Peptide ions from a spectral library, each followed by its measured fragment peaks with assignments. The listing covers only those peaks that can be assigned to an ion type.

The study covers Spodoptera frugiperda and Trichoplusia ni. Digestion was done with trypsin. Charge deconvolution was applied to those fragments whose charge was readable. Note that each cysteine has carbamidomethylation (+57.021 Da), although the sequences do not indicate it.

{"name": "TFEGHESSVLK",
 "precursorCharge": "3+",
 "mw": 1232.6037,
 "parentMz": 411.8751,
 "ions": [[221.128, 999, "a2"], [120.081, 932, "immonium F"], [147.113, 844, "y1"], [110.072, 806, "immonium H"], [129.102, 767, "y1-18"], [130.086, 701, "y1-17"], [856.455, 598, "y8"], [260.197, 274, "y2"], [799.431, 256, "y7"], [249.123, 209, "b2"], [324.131, 180, "EGH internal"], [195.088, 178, "GH internal"], [662.374, 160, "y6"], [306.118, 131, "EGH-18 internal"], [533.335, 105, "y5"], [215.139, 103, "y4-17^2+"], [167.093, 80, "GH-28 internal"]]}
Posterior probability: 0.99

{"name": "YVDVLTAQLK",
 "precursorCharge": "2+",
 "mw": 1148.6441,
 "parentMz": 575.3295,
 "ions": [[136.076, 999, "immonium Y"], [235.143, 619, "a2"], [129.102, 159, "y1-18"], [887.519, 151, "y8"], [378.165, 143, "b3"], [263.138, 126, "b2"], [673.422, 112, "y6"], [560.340, 112, "y5"], [147.113, 109, "y1"], [459.292, 68, "y4"], [130.086, 68, "y1-17"], [187.108, 68, "VD-28 internal"], [301.151, 66, "TAQ internal"], [215.103, 65, "VD internal"], [260.197, 58, "y2"], [200.103, 57, "AQ internal"], [371.227, 55, "y3-17"], [215.138, 52, "LT internal"], [388.255, 51, "y3"], [185.165, 49, "VL-28 internal"], [328.185, 45, "DVL internal"], [414.236, 41, "LTAQ internal"], [772.493, 41, "y7"], [197.128, 40, "LT-18 internal"], [429.235, 39, "DVLT internal"], [242.150, 34, "QL internal"], [370.246, 33, "y3-18"], [173.092, 29, "TA internal"], [213.159, 28, "VL internal"]]}
Posterior probability: 0.99

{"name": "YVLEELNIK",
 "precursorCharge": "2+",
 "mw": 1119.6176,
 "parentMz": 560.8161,
 "ions": [[136.076, 999, "immonium Y"], [235.144, 645, "a2"], [858.492, 218, "y7"], [245.129, 142, "b2-18"], [147.113, 132, "y1"], [129.102, 131, "y1-18"], [745.409, 98, "y6"], [130.086, 79, "y1-17"], [374.244, 75, "y3"], [372.177, 74, "LEE internal"], [616.367, 66, "y5"], [487.329, 55, "y4"], [260.197, 44, "y2"], [357.176, 40, "ELN internal"], [974.519, 37, "b8"], [357.215, 34, "y3-17"], [727.394, 27, "y6-18"], [339.166, 25, "ELN-18 internal"], [957.565, 24, "y8"], [485.261, 23, "LEEL internal"], [354.164, 21, "LEE-18 internal"]]}
Posterior probability: 0.99

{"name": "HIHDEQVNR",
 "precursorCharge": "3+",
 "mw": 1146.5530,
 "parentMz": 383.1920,
 "ions": [[110.072, 999, "immonium H"], [370.199, 487, "b3-18"], [252.122, 459, "b4^2+"], [194.608, 356, "b3^2+"], [223.156, 349, "a2"], [289.162, 308, "y2"], [175.119, 300, "y1"], [251.149, 244, "b2"], [499.265, 213, "y4-17"], [388.231, 159, "y3"], [272.137, 110, "y2-17"], [516.292, 105, "y4"], [316.646, 89, "b5^2+"]]}
Posterior probability: 0.99

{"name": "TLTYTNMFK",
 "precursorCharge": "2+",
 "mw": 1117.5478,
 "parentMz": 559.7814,
 "ions": [[187.144, 999, "a2"], [120.081, 346, "immonium F"], [215.139, 166, "b2"], [129.102, 163, "y1-18"], [147.113, 148, "y1"], [904.422, 123, "y7"], [640.313, 117, "y5"], [294.181, 99, "y2"], [237.123, 98, "TY-28 internal"], [130.087, 82, "y1-17"], [136.076, 76, "immonium Y"], [216.098, 69, "TN internal"], [265.118, 58, "TY internal"], [803.375, 58, "y6"], [425.221, 48, "y3"], [539.266, 42, "y4"], [347.137, 40, "TNM internal"], [379.160, 39, "YTN internal"], [480.207, 36, "TYTN internal"], [522.242, 26, "y4-17"], [298.176, 24, "b3-18"], [246.091, 23, "NM internal"]]}
Posterior probability: 0.99